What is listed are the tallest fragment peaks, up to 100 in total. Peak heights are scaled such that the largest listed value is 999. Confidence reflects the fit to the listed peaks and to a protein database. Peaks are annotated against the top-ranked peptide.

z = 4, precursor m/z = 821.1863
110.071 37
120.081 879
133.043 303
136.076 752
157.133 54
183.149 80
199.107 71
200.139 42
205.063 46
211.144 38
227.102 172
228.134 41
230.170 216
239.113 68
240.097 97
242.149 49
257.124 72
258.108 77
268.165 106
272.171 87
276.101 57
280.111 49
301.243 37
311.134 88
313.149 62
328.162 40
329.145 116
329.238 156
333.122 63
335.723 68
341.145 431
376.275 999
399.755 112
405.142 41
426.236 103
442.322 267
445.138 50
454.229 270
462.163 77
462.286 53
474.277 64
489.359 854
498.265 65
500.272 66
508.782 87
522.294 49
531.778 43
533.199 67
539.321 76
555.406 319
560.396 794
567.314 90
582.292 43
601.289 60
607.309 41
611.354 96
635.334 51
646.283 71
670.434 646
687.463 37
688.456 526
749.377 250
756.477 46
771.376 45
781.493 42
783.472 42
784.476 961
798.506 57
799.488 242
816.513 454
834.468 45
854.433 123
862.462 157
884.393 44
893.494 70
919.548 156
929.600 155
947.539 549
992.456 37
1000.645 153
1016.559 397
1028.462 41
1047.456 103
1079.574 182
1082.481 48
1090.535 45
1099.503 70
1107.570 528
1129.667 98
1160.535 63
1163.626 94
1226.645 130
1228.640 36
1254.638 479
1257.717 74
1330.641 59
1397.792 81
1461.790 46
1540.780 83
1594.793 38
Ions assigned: y1 at 376.28 | y2 at 489.36 | y3 at 560.40 | y4 at 688.46 | y5 at 816.51 | y6 at 929.60 | y8 at 1129.67 | y11 at 1461.79 | b1 at 329.24 | b2 at 442.32 | b3 at 555.41 | b4 at 670.43 | b5 at 784.48 | b6 at 947.54 | b7 at 1107.57 | b8 at 1254.64 | y5-NH3 at 799.49 | y11-CH4SO at 1397.79 | y17-NH3^2 at 1079.57 | b7-NH3 at 1090.54 | a1 at 301.24 | a5 at 756.48 | a6 at 919.55 | a8 at 1226.65 | internal PE-CO at 199.11 | internal NL-CO at 200.14 | internal GM(+15.99) at 205.06 | internal PE at 227.10 | internal NL at 228.13 | internal QE-H2O at 240.10 | internal IQ at 242.15 | internal QQ at 257.12 | internal QE at 258.11 | internal M(+15.99)Q at 276.10 | internal QEA-H2O at 311.13 | internal QQA at 328.16 | internal QEA at 329.15 | internal GM(+15.99)Q at 333.12 | internal PEN at 341.15 | internal M(+15.99)QE at 405.14 | internal PENL at 454.23 | internal GM(+15.99)QE at 462.16 | internal PENLL at 567.31 | imm(F) at 120.08 | imm(C(cam)) at 133.04 | imm(Y) at 136.08 | tag ion at 230.17
Ranking: {"(+229.16)-VLLDNYC(+57.02)FPENLLGM(+15.99)QEAIQQAIK(+229.16)": 0.99}
Modified residues: a TMT 6/10/11-plex tag on the N-terminus, carbamidomethylation on C7, oxidation on M15 and a TMT 6/10/11-plex tag on K24
Formula: C141[13C]8H239N33[15N]2O43S2
Matched intensity: 76%
Cleavages seen: 16 of 23
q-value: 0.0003
Source protein: Retinol-binding protein 3 (RBP3, P10745)

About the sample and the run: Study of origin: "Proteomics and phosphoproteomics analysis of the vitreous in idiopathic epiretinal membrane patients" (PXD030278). The sample derives from Homo sapiens. Recorded for this sample: material: vitreous humor. Enzyme: trypsin. Fragmentation was carried out by HCD, with Orbitrap Exploris 480 as the instrument.